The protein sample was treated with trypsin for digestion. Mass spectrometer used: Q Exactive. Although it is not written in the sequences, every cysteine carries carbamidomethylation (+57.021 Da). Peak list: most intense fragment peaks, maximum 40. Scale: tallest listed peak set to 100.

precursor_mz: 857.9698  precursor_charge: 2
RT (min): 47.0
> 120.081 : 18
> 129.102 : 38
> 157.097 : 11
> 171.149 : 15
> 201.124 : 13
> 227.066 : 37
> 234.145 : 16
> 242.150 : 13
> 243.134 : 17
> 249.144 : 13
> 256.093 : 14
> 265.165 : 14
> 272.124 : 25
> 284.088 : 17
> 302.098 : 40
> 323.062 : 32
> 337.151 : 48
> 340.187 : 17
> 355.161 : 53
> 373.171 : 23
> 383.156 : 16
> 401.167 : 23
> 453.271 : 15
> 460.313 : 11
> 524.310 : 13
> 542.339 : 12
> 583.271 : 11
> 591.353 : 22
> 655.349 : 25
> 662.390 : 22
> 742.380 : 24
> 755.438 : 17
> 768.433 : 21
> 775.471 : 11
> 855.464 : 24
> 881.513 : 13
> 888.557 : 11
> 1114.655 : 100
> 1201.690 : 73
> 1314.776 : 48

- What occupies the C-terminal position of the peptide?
  Lysine (K).

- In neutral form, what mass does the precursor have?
  1713.925 Da = 2 × (m/z − 1.00728).

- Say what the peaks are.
  234.145 -> y2 +SK, 460.313 -> y4 +LL, 591.353 -> y5 +M, 662.390 -> y6 +A, 775.471 -> y7 +L, 888.557 -> y8 +L, 1114.655 -> y10 +PE, 1201.690 -> y11 +S, 1314.776 -> y12 +L, 302.098 -> b3 +EDG, 401.167 -> b4 +V, 129.102 -> y1-H2O, 227.066 -> b2-H2O, 284.088 -> b3-H2O, 383.156 -> b4-H2O, 583.271 -> b6-H2O, 373.171 -> a4, 157.097 -> internal GV, 201.124 -> internal LS, 243.134 -> internal EL, 272.124 -> internal DGV, 340.187 -> internal PEL, 453.271 -> internal PELL, 524.310 -> internal PELLA, 655.349 -> internal PELLAM

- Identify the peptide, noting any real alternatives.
  EDGVLSPELLAMLLSK
Chance of being right: 0.99

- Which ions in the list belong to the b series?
  b3 and b4.

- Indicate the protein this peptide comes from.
  Peptidoglycan binding-like domain-containing protein (LOC112295890, A0A7I3ZAI0, Physcomitrium patens), residues 270 to 285.

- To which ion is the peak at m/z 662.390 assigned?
  Assignment for m/z 662.390: y6, i.e. the last 6 residues (AMLLSK), charge 1+.

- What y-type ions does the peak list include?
  y2, y4, y5, y6, y7, y8, y10, y11 and y12.